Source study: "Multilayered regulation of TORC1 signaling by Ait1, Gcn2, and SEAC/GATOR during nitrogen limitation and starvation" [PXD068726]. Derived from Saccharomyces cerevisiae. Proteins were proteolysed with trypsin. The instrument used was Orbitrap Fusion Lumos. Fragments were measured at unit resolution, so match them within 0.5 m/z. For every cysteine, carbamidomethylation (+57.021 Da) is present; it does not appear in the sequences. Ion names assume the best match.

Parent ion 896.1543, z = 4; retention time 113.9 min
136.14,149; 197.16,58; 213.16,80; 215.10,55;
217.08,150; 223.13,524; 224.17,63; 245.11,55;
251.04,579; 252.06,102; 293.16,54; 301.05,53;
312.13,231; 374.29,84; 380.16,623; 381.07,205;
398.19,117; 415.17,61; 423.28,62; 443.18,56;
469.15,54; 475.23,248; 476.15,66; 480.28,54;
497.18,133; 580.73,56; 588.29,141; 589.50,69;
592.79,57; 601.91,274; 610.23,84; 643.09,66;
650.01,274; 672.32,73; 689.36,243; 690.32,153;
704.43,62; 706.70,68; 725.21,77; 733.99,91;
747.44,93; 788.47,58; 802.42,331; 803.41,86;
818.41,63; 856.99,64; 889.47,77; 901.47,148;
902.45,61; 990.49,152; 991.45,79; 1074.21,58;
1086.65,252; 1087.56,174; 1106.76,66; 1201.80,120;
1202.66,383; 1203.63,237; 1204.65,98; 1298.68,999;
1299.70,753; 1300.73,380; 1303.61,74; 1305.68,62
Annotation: 1202.66 -> y11, 601.91 -> y11++, 1203.63 -> y11 isotope, 990.49 -> y9, 136.14 -> imm Y, 747.44 -> y6, 733.99 -> y13++, 610.23 -> b12-H3PO4++, 374.29 -> y3, 991.45 -> y9 isotope, 889.47 -> y8, 1303.61 -> y12, 672.32 -> b7, 856.99 -> y15++, 818.41 -> y7, 415.17 -> b4, 788.47 -> b15-H3PO4++
Putative IDs:
1. IGPFADAS[+79.9663]YKEGEVEPVDMYTPDTAADEEARK - speculative, 30%
2. IGPFADASY[+79.9663]KEGEVEPVDMYTPDTAADEEARK - speculative, 30%
3. IGPFADASYKEGEVEPVDMYT[+79.9663]PDTAADEEARK - speculative, 20%
4. IGPFADASYKEGEVEPVDMY[+79.9663]TPDTAADEEARK - speculative, 10%
The peaks do not settle the modification site.
From protein: Pheromone alpha factor receptor (STE2, D6VTK4)
Residues: 391-422
Organism: Saccharomyces cerevisiae
Observed mass: 3580.588 Da